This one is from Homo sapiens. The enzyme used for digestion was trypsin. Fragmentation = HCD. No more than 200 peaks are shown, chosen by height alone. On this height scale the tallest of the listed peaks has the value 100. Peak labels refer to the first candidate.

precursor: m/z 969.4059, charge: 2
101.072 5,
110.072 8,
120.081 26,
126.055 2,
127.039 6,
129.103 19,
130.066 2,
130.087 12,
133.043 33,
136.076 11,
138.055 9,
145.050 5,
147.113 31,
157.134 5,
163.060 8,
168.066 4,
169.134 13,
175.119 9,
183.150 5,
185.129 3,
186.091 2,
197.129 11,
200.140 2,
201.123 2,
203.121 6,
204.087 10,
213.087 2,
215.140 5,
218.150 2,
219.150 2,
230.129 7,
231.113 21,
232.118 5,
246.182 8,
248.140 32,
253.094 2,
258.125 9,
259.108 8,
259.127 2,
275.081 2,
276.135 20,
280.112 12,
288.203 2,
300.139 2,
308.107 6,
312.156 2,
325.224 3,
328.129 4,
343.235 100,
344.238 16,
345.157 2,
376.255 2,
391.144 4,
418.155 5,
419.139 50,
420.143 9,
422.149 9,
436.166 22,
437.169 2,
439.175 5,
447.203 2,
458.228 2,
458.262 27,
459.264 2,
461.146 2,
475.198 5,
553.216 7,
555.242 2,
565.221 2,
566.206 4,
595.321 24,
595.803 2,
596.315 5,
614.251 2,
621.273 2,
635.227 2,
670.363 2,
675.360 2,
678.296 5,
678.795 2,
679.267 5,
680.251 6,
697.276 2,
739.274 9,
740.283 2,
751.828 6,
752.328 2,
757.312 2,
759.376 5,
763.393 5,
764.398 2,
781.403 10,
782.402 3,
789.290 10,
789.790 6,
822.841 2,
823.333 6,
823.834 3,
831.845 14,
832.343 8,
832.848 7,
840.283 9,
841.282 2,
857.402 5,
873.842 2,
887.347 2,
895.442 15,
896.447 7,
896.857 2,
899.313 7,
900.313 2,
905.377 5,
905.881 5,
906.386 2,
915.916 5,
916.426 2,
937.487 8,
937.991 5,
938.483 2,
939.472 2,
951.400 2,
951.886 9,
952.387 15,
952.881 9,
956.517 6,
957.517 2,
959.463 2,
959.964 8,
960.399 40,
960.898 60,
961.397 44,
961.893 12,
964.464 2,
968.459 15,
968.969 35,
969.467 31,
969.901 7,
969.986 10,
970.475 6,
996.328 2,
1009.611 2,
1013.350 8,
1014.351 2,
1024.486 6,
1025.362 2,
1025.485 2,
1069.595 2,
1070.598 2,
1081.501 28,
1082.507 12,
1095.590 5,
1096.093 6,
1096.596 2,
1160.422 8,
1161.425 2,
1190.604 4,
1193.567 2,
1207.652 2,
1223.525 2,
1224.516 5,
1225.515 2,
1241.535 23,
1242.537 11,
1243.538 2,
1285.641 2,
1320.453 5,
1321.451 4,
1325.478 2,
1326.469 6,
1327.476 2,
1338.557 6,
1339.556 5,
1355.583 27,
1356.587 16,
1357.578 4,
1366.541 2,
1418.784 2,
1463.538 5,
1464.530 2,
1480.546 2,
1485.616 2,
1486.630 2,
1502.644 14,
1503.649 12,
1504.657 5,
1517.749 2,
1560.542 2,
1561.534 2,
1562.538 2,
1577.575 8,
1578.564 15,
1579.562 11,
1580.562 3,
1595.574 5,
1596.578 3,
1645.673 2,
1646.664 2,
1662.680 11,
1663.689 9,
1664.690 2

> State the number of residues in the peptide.
It contains 15 residues.

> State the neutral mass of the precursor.
Using (m/z − 1.00728) × 2, the mass is 1936.797 Da.

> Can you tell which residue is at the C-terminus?
It is lysine (K).

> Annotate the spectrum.
147.11 y1 +K, 246.18 y2 +V, 343.24 y3 +P, 458.26 y4 +D, 595.32 y5 +H, 781.40 y6 +W, 895.44 y7 +N, 1024.49 y8 +E, 1081.50 y9 +G, 1241.54 y10 +C[Carbamidomethyl], 621.27 y10 2+, 1355.58 y11 +N, 678.30 y11 2+, 1502.64 y12 +F, 751.83 y12 2+, 1662.68 y13 +C[Carbamidomethyl], 831.85 y13 2+, 905.38 y14 2+ +F, 276.14 b2 +QF, 436.17 b3 +C[Carbamidomethyl], 697.28 b5 +FN, 1480.55 b11, 1595.57 b12 +D, 129.10 y1-H2O, 130.09 y1-NH3, 325.22 y3-H2O, 763.39 y6-H2O, 1223.53 y10-H2O, 1224.52 y10-NH3, 1338.56 y11-NH3, 1485.62 y12-NH3, 822.84 y13-H2O 2+, 823.33 y13-NH3 2+, 896.86 y14-NH3 2+, 258.13 b2-H2O, 259.11 b2-NH3, 418.16 b3-H2O, 419.14 b3-NH3, 565.22 b4-H2O, 566.21 b4-NH3, 679.27 b5-H2O, 680.25 b5-NH3, 840.28 b6-NH3, 1025.36 b8-H2O, 1325.48 b10-H2O, 1326.47 b10-NH3, 1463.54 b11-NH3, 1577.58 b12-H2O, 1578.56 b12-NH3, 789.29 b12-H2O 2+, 887.35 b14-H2O 2+, 101.07 a1, 248.14 a2, 960.40 p-H2O 2+, 960.90 p-NH3 2+, 169.13 internal PV-CO, 197.13 internal PV, 213.09 internal DP, 253.09 internal HD, 275.08 internal NC[Carbamidomethyl], 280.11 internal FC[Carbamidomethyl]-CO, 308.11 internal FC[Carbamidomethyl], 312.16 internal DPV, 422.15 internal C[Carbamidomethyl]FN, 439.18 internal WHD, 461.15 internal NC[Carbamidomethyl]GE, 553.22 internal NWHD, 110.07 H immonium, 120.08 F immonium, 133.04 C(cam) immonium, 259.13 b2-H2O isotope, 344.24 y3 isotope, 420.14 b3-NH3 isotope, 437.17 b3 isotope, 459.26 y4 isotope, 678.80 y11 2+ isotope, 752.33 y12 2+ isotope, 764.40 y6-H2O isotope, 782.40 y6 isotope, 789.79 b12-H2O 2+ isotope, 823.83 y13-NH3 2+ isotope, 832.34 y13 2+ isotope, 832.85 y13 2+ 2nd isotope, 841.28 b6-NH3 isotope, 896.45 y7 isotope, 905.88 y14 2+ isotope, 906.39 y14 2+ 2nd isotope, 961.40 p-NH3 2+ isotope, 961.89 p-NH3 2+ 2nd isotope, 1025.49 y8 isotope, 1082.51 y9 isotope, 1225.52 y10-NH3 isotope, 1242.54 y10 isotope, 1243.54 y10 2nd isotope, 1327.48 b10-NH3 isotope, 1339.56 y11-NH3 isotope, 1356.59 y11 isotope, 1464.53 b11-NH3 isotope, 1486.63 y12-NH3 isotope, 1503.65 y12 isotope, 1504.66 y12 2nd isotope, 1579.56 b12-NH3 isotope, 1580.56 b12-NH3 2nd isotope, 1596.58 b12 isotope, 1663.69 y13 isotope, 1664.69 y13 2nd isotope

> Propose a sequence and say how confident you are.
1. QFC[Carbamidomethyl]FNC[Carbamidomethyl]GENWHDPVK, almost certain

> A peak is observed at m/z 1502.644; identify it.
m/z: 1502.644 | Ion: y12 | Description: the last 12 residues (FNCGENWHDPVK), charge 1+